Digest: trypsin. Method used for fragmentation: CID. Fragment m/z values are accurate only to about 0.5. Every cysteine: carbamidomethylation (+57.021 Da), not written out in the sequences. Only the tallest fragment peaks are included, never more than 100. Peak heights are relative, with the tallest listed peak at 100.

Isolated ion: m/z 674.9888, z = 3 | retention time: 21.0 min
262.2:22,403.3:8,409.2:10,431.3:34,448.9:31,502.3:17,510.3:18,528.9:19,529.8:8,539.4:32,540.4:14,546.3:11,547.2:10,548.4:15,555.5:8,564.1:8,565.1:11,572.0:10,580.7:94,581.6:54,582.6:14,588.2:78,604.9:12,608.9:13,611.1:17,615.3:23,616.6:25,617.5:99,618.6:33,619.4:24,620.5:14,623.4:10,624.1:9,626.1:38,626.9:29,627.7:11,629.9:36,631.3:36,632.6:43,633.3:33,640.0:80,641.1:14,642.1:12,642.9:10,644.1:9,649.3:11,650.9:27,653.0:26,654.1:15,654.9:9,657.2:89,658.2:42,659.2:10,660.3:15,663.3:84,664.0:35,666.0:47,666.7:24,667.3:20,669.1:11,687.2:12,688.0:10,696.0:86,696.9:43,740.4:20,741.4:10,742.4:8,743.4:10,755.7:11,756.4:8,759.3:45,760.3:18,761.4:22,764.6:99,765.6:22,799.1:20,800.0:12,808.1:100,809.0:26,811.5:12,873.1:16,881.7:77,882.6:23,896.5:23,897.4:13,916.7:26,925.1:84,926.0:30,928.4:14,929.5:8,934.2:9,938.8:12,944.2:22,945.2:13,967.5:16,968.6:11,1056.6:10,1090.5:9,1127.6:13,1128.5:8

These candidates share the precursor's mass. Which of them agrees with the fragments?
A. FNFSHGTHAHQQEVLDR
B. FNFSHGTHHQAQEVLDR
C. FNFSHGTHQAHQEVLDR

Pick C, FNFSHGTHQAHQEVLDR. Matched b and y fragment ions: 20 for A, 20 for B and 27 for C.

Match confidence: confident, 99%
Annotated peaks:
mz,ion
262.2,b2
403.3,y3
409.2,b3
448.9,y7(2+)
502.3,y4
528.9,b9(2+)
548.4,y9(2+)
555.5,b10-18(2+)
588.2,y15(3+)
615.3,b5-18
626.1,y16(3+)
631.3,y5
633.3,b5
667.3,y11(2+)
696.0,y12(2+)
759.3,y6
760.3,y6 isotope
761.4,b13(2+)
764.6,y13(2+)
808.1,y14(2+)
881.7,y15(2+)
896.5,y7
897.4,y7 isotope
925.1,b16(2+)
928.4,b8
929.5,b8 isotope
938.8,y16(2+)
967.5,y8
968.6,y8 isotope
1056.6,b9
1127.6,b10
1128.5,b10 isotope